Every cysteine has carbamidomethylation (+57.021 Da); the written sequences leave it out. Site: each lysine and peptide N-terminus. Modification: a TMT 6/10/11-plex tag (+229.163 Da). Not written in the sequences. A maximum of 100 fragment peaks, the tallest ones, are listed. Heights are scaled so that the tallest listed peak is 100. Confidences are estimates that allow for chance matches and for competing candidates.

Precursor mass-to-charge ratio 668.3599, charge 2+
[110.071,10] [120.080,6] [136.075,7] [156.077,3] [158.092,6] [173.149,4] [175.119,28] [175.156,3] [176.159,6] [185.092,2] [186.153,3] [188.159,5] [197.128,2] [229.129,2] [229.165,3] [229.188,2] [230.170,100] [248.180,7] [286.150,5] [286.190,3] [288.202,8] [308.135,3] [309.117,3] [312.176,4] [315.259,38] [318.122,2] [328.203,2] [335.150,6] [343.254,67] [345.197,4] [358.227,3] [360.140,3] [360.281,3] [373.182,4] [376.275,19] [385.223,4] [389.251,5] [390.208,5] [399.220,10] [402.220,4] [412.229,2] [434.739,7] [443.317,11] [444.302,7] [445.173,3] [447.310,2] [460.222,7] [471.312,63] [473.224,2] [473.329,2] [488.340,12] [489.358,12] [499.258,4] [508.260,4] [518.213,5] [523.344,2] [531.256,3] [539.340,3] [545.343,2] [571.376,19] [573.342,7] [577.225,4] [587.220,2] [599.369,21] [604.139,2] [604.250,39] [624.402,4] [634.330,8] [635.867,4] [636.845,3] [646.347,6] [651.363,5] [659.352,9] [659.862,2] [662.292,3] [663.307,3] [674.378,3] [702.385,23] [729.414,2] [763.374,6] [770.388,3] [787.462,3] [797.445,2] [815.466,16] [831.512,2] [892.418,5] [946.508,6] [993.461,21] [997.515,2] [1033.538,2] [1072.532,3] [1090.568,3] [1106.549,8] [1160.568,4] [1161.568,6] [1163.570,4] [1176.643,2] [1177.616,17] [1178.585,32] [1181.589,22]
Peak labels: 158.092 y1-NH3; 175.119 y1; 229.129 y2-NH3; 230.170 tag ion; 286.150 y3-NH3; 315.259 a1; 343.254 b1; 360.140 internal-TEE; 373.182 y4-NH3; 390.208 y4; 444.302 b2; 473.224 internal-TEEI; 545.343 a3; 573.342 b3; 634.330 y6; 659.352 p-H2O²⁺; 702.385 b4; 763.374 y7; 815.466 b5; 892.418 y8; 946.508 b6; 993.461 y9; 1033.538 b7; 1090.568 b8
Interpretation: ITEEIMSGAR, firm
Modifications: only the fixed ones
Calculated monoisotopic mass: 1334.7067 Da
Precursor mass error: -1.1 ppm
Intensity explained: 42%
Bonds covered: 9 of 9
Neutral mass: 1334.705 Da
Order not shown by the fragments: none

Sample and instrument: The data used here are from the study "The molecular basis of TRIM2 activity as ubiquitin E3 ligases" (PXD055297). Organisms in this study: Homo sapiens and Mus musculus. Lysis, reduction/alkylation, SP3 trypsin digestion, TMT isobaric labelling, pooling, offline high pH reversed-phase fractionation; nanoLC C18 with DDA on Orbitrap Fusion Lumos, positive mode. Proteins were cut into peptides with trypsin. Fragmentation used: HCD.